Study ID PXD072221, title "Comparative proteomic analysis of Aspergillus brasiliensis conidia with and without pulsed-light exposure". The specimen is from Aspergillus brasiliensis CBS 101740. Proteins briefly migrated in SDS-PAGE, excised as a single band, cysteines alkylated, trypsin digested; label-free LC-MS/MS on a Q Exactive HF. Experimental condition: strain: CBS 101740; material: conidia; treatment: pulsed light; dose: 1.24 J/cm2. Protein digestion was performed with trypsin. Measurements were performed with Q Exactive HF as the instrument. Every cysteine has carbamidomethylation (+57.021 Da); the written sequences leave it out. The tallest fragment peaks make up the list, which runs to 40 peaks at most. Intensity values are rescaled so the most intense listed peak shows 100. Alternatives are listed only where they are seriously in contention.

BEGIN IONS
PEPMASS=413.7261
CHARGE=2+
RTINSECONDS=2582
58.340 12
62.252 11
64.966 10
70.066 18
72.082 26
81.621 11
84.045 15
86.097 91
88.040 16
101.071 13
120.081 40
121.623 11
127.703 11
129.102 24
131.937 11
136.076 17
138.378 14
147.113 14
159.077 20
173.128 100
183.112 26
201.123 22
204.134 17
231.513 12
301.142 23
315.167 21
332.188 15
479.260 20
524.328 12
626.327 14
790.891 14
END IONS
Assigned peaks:
- y1, 147.11
- y2, 204.13
- y3, 332.19
- y4, 479.26
- y5, 626.33
- b2, 201.12
- y1-18, 129.10
- y3-17, 315.17
- b2-18, 183.11
- a2, 173.13
- Imm-Q-17, 84.05
- Imm-L/I, 86.10
- Imm-Q, 101.07
- Imm-F, 120.08
Interpretation: SLFFQGK
Confidence: very high
Other candidates: none found
Modifications: none; Calculated mass: 825.4385 Da; Intensity explained: 63%; Bonds covered: 5 of 6; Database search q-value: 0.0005; Protein match: Uncharacterized protein (ASPBRDRAFT_46701, A0A1L9U9Y3); Location: 185-191; Taxon: Aspergillus brasiliensis; Order not fixed by the main ion series: S1-L2